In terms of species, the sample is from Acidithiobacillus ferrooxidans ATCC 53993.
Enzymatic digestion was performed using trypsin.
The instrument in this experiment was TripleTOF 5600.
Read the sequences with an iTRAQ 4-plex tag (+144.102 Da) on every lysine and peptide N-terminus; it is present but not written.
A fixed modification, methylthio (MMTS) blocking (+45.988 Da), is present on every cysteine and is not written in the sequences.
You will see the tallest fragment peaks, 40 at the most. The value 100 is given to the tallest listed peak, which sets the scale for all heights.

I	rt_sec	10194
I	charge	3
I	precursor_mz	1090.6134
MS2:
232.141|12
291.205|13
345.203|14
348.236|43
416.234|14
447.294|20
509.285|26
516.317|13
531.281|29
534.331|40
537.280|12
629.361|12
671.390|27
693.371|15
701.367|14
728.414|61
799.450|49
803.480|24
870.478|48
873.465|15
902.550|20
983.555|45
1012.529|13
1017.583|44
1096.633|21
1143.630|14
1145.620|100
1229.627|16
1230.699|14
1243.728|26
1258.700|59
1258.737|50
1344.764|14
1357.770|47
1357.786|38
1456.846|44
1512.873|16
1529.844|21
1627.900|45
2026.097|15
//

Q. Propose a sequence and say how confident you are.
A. {"SLADKVDQLVVGGGIANTFILAAGHSVGK": 0.99}

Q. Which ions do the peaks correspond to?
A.
232.141 → b1
348.236 → y2
447.294 → y3
509.285 → b7++
516.317 → y4-H2O
531.281 → b4
534.331 → y4
671.390 → y5
728.414 → y6
799.450 → y7
803.480 → b5
870.478 → y8
902.550 → b6
983.555 → y9
1017.583 → b7
1096.633 → y10
1145.620 → b8
1243.728 → y11
1258.737 → b9
1344.764 → y12
1357.786 → b10
1456.846 → b11
1529.844 → y14
1627.900 → b14

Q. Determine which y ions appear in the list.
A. y2, y3, y4, y5, y6, y7, y8, y9, y10, y11, y12 and y14.

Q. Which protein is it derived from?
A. Phosphoglycerate kinase (pgk, B5ERJ0), residues 209 to 237.

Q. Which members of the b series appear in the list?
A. b1, b4, b5, b6, b7, b8, b9, b10, b11 and b14.